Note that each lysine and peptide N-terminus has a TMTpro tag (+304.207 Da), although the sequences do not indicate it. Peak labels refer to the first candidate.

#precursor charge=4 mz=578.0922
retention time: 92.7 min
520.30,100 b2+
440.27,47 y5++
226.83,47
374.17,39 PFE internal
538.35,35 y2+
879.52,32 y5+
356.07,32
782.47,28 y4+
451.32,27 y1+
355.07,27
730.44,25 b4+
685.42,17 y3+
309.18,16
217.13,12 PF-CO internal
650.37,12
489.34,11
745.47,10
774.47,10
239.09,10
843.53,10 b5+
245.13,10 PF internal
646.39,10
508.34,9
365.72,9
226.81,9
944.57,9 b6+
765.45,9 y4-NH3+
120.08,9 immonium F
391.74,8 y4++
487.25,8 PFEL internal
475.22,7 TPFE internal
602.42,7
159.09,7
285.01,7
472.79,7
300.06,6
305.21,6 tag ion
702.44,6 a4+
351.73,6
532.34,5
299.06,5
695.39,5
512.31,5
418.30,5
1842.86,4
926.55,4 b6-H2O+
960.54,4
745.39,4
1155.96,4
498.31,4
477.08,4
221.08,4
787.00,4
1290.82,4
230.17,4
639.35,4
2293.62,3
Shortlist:
* TNPLLTPFELPPFSK [99%]
Formula: C98[13C]14H175N19[15N]4O28 | Backbone bonds with an ion: 9 of 14 | Measured neutral mass: 2308.340 Da

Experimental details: Proteins were digested with trypsin. The mass spectrometer used for acquisition was Orbitrap Fusion Lumos.